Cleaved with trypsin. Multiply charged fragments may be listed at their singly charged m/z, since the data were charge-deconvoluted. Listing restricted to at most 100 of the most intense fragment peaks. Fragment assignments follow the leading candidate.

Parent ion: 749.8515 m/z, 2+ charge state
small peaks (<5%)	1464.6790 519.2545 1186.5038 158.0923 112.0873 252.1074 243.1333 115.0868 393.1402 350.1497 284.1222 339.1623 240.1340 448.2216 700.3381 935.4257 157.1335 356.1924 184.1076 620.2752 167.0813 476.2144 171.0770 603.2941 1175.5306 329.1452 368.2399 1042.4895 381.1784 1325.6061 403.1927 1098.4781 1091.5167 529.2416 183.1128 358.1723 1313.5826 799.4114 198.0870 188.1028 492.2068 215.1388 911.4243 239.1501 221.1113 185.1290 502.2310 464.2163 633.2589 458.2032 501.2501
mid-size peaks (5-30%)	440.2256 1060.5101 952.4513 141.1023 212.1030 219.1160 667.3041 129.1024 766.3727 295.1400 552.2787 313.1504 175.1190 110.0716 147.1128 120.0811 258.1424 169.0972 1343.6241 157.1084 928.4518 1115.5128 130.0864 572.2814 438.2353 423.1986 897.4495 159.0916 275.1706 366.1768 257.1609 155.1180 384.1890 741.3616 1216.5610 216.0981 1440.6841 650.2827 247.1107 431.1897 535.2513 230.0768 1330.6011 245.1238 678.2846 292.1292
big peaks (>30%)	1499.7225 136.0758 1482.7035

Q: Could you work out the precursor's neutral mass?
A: M = (m/z − 1.00728) × 2 = 1497.688 Da.

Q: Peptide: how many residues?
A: Length: 12 residues.

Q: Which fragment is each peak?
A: 147.1128 y1 +K | 275.1706 y2 +Q | 438.2353 y3 +Y | 552.2787 y4 +N | 667.3041 y5 +D | 766.3727 y6 +V | 952.4513 y7 +W | 1115.5128 y8 +Y | 1216.5610 y9 +T | 1330.6011 y10 +N | 169.0972 b2 +AP | 384.1890 b4 +NT | 129.1024 y1-18 | 130.0864 y1-17 | 257.1609 y2-18 | 258.1424 y2-17 | 535.2513 y4-17 | 650.2827 y5-17 | 935.4257 y7-17 | 1098.4781 y8-17 | 1313.5826 y10-17 | 366.1768 b4-18 | 529.2416 b5-18 | 141.1023 a2 | 356.1924 a4 | 295.1400 internal-PNT-18 | 313.1504 internal-PNT | 329.1452 internal-VDN | 393.1402 internal-DNY | 476.2144 internal-PNTY | 492.2068 internal-VDNY | 136.0758 imm. Y | 159.0916 imm. W

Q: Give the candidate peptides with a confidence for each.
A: APNTYWVDNYQK
Confidence: almost certain, 99%